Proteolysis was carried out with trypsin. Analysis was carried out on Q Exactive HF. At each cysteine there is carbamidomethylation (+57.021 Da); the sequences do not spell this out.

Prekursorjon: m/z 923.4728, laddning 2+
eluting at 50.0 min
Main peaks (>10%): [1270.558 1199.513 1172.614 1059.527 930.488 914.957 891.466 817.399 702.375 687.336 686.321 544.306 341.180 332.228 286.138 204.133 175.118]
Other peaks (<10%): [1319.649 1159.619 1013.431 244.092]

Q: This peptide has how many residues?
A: Its length is 17 residues.

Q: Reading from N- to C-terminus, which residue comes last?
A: K (lysine).

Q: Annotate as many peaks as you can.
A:
m/z 204.13: y2
m/z 332.23: y3
m/z 544.31: y5
m/z 702.38: y7
m/z 817.40: y8
m/z 930.49: y9
m/z 1059.53: y10
m/z 1172.61: y11
m/z 1319.65: y12
m/z 286.14: b3
m/z 891.47: p-CH4SO^2
m/z 914.96: p-NH3^2
m/z 244.09: int(DQ)
m/z 341.18: int(PN[Deamidated]K)

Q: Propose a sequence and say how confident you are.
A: GLDQLM[Oxidation]IELDGTPN[Deamidated]KGK, probability 0.98

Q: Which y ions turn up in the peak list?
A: y2, y3, y5, y7, y8, y9, y10, y11 and y12.

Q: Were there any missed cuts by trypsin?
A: 1 (after K15).